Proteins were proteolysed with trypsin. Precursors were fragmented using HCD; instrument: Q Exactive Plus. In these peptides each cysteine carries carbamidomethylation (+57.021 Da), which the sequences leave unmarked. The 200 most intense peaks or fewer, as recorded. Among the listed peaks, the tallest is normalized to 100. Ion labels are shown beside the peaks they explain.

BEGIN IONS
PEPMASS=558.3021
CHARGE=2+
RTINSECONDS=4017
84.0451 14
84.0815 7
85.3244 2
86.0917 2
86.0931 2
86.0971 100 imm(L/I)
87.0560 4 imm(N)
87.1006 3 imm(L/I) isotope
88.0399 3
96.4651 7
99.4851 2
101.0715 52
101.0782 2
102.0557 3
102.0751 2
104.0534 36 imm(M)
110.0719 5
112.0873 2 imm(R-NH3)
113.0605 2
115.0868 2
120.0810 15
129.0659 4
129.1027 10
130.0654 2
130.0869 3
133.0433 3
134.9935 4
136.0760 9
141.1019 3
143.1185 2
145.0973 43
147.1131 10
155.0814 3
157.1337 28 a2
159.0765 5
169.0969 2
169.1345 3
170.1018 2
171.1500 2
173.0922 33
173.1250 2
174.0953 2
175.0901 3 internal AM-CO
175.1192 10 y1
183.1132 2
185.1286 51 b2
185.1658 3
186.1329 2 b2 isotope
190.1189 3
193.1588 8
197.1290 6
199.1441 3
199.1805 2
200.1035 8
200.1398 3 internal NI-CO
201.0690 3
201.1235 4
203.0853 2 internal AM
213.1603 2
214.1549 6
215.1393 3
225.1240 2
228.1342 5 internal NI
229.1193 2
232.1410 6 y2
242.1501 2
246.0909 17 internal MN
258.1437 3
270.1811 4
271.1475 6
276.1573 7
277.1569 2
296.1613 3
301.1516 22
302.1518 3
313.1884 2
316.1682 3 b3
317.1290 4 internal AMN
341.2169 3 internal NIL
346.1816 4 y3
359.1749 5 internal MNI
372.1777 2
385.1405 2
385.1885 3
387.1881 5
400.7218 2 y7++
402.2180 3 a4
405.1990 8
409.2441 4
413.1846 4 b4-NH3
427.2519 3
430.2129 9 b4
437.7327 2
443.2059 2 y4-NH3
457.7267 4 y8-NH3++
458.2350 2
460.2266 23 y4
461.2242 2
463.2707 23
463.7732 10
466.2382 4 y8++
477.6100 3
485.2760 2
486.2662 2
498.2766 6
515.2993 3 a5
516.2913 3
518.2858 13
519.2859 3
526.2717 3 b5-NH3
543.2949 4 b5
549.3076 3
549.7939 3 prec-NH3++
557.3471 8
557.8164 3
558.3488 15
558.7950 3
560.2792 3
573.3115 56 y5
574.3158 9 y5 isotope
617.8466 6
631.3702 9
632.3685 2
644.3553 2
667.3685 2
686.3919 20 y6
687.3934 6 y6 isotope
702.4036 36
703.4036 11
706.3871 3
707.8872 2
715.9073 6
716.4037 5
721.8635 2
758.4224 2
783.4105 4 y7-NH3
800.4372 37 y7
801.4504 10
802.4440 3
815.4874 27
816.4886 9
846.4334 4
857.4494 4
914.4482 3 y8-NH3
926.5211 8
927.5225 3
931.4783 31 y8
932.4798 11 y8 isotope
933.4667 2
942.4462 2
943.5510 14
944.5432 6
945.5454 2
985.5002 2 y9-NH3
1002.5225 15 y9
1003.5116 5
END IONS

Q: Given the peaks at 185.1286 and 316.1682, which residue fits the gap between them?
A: Peak-to-peak difference 131.0396; matches methionine (M), residue mass 131.0405.

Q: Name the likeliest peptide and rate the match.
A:
  IAMNILNNGR (high, 99%)

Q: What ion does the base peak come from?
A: For m/z 86.0971, the assignment is imm(L/I): the immonium ion of leucine or isoleucine.

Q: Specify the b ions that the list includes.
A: b2, b3, b4 and b5.

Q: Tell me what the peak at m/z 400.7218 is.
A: That peak, m/z 400.7218, is y7++: the last 7 residues (NILNNGR), charge 2+.

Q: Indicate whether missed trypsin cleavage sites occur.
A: There are none.